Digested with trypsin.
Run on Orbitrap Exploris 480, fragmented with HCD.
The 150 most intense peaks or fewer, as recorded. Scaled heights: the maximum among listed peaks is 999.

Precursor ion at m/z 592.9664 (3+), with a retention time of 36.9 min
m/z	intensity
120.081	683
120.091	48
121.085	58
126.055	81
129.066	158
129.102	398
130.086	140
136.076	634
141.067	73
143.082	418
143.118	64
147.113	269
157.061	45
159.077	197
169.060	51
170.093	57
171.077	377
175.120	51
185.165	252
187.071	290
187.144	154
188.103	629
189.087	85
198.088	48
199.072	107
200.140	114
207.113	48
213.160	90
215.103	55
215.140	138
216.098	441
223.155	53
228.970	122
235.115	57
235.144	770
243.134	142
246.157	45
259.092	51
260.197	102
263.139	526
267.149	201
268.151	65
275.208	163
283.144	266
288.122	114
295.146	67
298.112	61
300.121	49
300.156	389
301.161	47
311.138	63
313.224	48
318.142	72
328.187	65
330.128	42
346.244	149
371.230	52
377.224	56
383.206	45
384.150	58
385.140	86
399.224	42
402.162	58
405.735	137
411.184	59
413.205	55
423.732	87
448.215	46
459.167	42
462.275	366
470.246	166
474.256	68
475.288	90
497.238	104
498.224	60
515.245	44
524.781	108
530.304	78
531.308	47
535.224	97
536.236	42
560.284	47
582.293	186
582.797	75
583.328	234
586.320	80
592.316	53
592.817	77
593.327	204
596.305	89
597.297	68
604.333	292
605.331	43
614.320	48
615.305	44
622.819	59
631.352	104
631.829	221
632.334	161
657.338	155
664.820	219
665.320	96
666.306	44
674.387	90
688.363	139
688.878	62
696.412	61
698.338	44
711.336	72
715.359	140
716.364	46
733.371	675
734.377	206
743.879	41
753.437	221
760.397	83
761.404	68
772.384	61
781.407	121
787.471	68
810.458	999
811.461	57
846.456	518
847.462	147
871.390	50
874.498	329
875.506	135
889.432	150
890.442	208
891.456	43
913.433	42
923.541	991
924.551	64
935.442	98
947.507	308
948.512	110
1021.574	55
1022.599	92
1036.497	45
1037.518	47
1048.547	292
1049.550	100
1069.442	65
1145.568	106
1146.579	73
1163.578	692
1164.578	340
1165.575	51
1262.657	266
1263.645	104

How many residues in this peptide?
The peptide is 16 residues long.

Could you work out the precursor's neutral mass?
Taking the proton mass 1.00728 off the m/z and then multiplying by 3 gives 1775.877 Da.

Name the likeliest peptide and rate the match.
NTGELVDTTIEEEAKK
Confidence: secure

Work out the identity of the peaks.
147.113 y1+ | 275.208 y2+ | 346.244 y3+ | 475.288 y4+ | 604.333 y5+ | 733.371 y6+ | 846.456 y7+ | 423.732 y7++ | 947.507 y8+ | 474.256 y8++ | 1048.547 y9+ | 524.781 y9++ | 1163.578 y10+ | 582.293 y10++ | 1262.657 y11+ | 631.829 y11++ | 688.363 y12++ | 781.407 y14++ | 216.098 b2+ | 402.162 b4+ | 515.245 b5+ | 614.320 b6+ | 129.102 y1-H2O+ | 130.086 y1-NH3+ | 586.320 y5-H2O+ | 715.359 y6-H2O+ | 1145.568 y10-H2O+ | 622.819 y11-H2O++ | 743.879 y13-H2O++ | 198.088 b2-H2O+ | 199.072 b2-NH3+ | 384.150 b4-H2O+ | 385.140 b4-NH3+ | 497.238 b5-H2O+ | 498.224 b5-NH3+ | 596.305 b6-H2O+ | 711.336 b7-H2O+ | 913.433 b9-H2O+ | 188.103 a2+ | 300.156 internal GEL | 328.187 internal LVD | 330.128 internal EEA | 399.224 internal GELV | 301.161 internal GEL isotope | 582.797 y10++ isotope | 605.331 y5+ isotope | 632.334 y11++ isotope | 716.364 y6-H2O+ isotope | 734.377 y6+ isotope | 847.462 y7+ isotope | 948.512 y8+ isotope | 1049.550 y9+ isotope | 1146.579 y10-H2O+ isotope | 1164.578 y10+ isotope | 1165.575 y10+ 2nd isotope
Further peaks fit a co-eluting peptide: YVIGGILSHAR, 2+, precursor 593.34. Ions: 175.120 y1+ | 246.157 y2+ | 263.139 b2+ | 470.246 y4+ | 583.328 y5+ | 696.412 y6+ | 753.437 y7+ | 810.458 y8+ | 923.541 y9+